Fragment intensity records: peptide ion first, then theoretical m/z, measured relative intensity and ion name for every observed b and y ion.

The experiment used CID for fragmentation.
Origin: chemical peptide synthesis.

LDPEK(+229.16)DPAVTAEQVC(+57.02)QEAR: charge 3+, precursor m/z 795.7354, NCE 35
375.199	11	y3
406.739	4	b5^2
445.711	4	y7^2
464.253	4	b6^2
503.257	29	y4
512.779	7	b7^2
545.751	7	y9^2
548.298	21	b8^2
596.275	14	y10^2
597.832	86	b9^2
645.809	11	y11^2
648.356	50	b10^2
663.288	96	y5
681.328	14	y12^2
683.874	57	b11^2
729.854	100	y13^2
748.396	82	b12^2
762.356	93	y6
787.367	43	y14^2
812.472	54	b5
861.959	93	b14^2
890.415	50	y7
927.498	68	b6
941.975	25	b15^2
965.996	18	y15^2
1006.004	21	b16^2
1019.457	64	y8
1024.551	4	b7
1070.525	29	b17^2
1079.044	36	y17^2
1090.495	39	y9
1095.588	11	b8
1106.044	32	b18^2
1191.542	68	y10
1194.657	18	b9
1290.611	11	y11
1295.704	4	b10
1361.648	7	y12
1366.742	4	b11
1458.701	7	y13

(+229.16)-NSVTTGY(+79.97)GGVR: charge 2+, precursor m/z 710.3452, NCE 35
274.187	6	y2
316.134	7	y5^2
331.209	5	y3
344.213	36	b1
388.230	12	y4
431.245	41	b2
445.692	2	y8^2
495.226	2	y9^2
530.314	68	b3
538.742	3	y10^2
631.361	45	b4
688.281	100	y6
732.409	20	b5
789.430	44	b6
890.377	83	y8
989.445	26	y9
1032.460	17	b7
1076.477	34	y10
1089.482	7	b8
1146.503	28	b9
1245.571	53	b10

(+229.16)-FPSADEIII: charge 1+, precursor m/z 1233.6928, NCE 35
377.239	7	b1
561.323	3	b3
632.361	5	b4
747.387	50	b5
857.461	14	y8
876.430	59	b6
989.514	95	b7
1102.598	100	b8